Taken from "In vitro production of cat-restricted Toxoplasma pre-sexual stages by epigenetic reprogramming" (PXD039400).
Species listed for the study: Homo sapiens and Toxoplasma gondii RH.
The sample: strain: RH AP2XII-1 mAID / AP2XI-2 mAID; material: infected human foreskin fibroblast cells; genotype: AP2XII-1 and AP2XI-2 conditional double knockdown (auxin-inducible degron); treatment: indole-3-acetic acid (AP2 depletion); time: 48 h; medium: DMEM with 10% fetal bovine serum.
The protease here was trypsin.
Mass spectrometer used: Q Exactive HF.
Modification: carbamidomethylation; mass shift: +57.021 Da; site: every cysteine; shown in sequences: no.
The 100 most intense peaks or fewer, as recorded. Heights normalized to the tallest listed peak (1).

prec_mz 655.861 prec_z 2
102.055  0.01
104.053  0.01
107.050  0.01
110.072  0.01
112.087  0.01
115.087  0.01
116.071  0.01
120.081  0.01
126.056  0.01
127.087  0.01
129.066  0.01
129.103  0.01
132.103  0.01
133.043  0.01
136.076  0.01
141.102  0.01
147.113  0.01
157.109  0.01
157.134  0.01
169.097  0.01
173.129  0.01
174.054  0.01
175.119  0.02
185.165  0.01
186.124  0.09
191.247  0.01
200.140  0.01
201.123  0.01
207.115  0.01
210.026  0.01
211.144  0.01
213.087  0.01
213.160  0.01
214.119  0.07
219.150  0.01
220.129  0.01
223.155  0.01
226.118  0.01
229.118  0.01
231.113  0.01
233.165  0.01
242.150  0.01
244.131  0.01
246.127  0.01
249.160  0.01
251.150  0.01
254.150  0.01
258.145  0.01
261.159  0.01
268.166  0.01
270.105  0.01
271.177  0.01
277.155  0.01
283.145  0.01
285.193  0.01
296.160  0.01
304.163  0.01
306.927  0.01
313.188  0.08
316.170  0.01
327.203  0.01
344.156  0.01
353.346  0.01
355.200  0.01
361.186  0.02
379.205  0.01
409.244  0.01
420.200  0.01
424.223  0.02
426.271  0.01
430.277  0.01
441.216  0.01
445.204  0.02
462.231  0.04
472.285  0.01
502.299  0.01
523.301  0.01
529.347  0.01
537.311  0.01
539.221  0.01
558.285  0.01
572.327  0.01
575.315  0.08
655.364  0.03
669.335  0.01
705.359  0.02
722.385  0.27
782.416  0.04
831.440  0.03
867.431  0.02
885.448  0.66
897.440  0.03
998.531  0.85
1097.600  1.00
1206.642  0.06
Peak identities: y1 +R at 175.119, y2 +E at 304.163, y3 +G at 361.186, y4 +T at 462.231, y5 +L at 575.315, y6 +F at 722.385, y7 +Y at 885.448, y8 +L at 998.531, y9 +V at 1097.600, b2 +NV at 214.119, b3 +V at 313.188, b4 +L at 426.271, y1-H2O at 157.109, y3-NH3 at 344.156, y4-NH3 at 445.204, y5-NH3 at 558.285, y6-NH3 at 705.359, y7-H2O at 867.431, b3-NH3 at 296.160, b4-NH3 at 409.244, a2 at 186.124, a3 at 285.193, int VL-CO at 185.165, int VL at 213.160, int FL-CO at 233.165, int LY-CO at 249.160, int FL at 261.159, int LY at 277.155, int LYF at 424.223, int LYFL at 537.311, imm(E) at 102.055, imm(R-NH3) at 112.087, imm(F) at 120.081, imm(Y) at 136.076
Leading candidate: NVVLYFLTGER
Match confidence: firm
PTMs: none
Backbone bonds with an ion: 9 of 10
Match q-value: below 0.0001
Source protein: Putative aminopeptidase N (TGRH88_044150, A0A7J6K0L4)
Measured neutral mass: 1309.707 Da